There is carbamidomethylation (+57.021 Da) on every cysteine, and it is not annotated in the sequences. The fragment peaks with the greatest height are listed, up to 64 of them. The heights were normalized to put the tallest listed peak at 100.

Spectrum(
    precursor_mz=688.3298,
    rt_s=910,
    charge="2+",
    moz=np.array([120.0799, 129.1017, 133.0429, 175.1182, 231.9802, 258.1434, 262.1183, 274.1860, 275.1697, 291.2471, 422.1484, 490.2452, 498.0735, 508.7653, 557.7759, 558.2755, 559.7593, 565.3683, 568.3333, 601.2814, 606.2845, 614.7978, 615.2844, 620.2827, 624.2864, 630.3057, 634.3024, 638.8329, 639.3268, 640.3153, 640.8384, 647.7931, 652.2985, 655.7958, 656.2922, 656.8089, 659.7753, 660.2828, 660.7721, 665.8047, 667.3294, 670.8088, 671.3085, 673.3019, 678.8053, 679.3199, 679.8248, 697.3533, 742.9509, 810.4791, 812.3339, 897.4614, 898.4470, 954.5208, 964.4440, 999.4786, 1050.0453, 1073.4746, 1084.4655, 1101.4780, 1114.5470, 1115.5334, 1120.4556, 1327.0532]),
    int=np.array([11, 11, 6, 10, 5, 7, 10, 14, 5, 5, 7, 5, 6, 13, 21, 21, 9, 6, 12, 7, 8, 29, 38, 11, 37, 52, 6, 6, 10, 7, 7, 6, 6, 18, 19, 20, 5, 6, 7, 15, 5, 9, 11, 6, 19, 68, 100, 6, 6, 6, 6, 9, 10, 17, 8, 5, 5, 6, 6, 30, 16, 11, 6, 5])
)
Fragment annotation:
  120.0799 imm. F
  129.1017 y_1-H2O
  133.0429 imm. C(cam)
  258.1434 y_2-NH3
  262.1183 b_2
  275.1697 y_2
  422.1484 b_3
  557.7759 y_9++
  558.2755 y_9++ M+1
  568.3333 y_4
  606.2845 y_10-NH3++
  614.7978 y_10++
  615.2844 b_10++
  679.3199 precursor-H2O++
  679.8248 precursor-NH3++
  954.5208 y_8
  964.4440 b_8
  1084.4655 b_9-NH3
  1101.4780 b_9
  1114.5470 y_9
Suggested sequence: FNCGSIERHQK 99%
Modifications: only the fixed ones
Molecular formula: C57H90N20O18S
Calculated monoisotopic mass: 1374.6463 Da
Precursor error: -0.9 ppm
Bond coverage: 7 of 10
Observed mass: 1374.645 Da

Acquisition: Recorded for this sample: run type: standard. Precursor fragmentation: HCD. The peptides are synthetic standards.